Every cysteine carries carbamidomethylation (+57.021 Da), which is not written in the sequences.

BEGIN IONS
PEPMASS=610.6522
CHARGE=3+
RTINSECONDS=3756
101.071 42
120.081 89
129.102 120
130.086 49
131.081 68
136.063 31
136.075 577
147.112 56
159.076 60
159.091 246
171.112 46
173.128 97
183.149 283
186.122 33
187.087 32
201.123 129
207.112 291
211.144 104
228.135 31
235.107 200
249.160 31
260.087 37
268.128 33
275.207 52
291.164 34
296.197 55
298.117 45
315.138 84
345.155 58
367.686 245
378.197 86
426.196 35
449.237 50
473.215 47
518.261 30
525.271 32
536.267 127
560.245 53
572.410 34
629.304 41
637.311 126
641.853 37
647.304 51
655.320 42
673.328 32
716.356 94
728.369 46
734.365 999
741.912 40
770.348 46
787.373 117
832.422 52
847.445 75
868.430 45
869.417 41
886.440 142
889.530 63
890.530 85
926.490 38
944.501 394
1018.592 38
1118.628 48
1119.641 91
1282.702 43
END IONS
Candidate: SAWQSLNVPLPTSASGSK
How sure: near certain
Chemical formula: C80H128N22O27
Calculated mass: 1828.9319 Da
Bonds covered: 15 of 17
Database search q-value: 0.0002
Protein: Double zinc ribbon and ankyrin repeat-containing protein 1 (Dzank1, Q8C008)
Location: 437-454
Taxon: Mus musculus
Neutral mass: 1828.935 Da
Residues the ladder does not order: S1-A2, G16-S17
Fragment assignments: 147.112 y1+, 291.164 y3+, 378.197 y4+, 449.237 y5+, 536.267 y6+, 637.311 y7+, 734.365 y8+, 367.686 y8++, 847.445 y9+, 944.501 y10+, 159.076 b2+, 345.155 b3+, 473.215 b4+, 560.245 b5+, 673.328 b6+, 787.373 b7+, 886.440 b8+, 129.102 y1-H2O+, 130.086 y1-NH3+, 518.261 y6-H2O+, 716.356 y8-H2O+, 926.490 y10-H2O+, 655.320 b6-H2O+, 770.348 b7-NH3+, 868.430 b8-H2O+, 869.417 b8-NH3+, 131.081 a2+, 173.128 internal SL-CO, 183.149 internal PL-CO, 201.123 internal SL, 211.144 internal PL, 228.135 internal LN, 101.071 imm(Q), 159.091 imm(W)

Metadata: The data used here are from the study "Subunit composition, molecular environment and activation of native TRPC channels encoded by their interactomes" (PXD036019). The study's record names Mus musculus and Rattus norvegicus. The sample: material: brain plasma membrane-enriched fraction; genotype: TRPC1 knockout; treatment: affinity purification with anti-TRPC1 antibodies (1A+1B); extract: solubilised in ComplexioLyte CL-91. Enzyme: trypsin.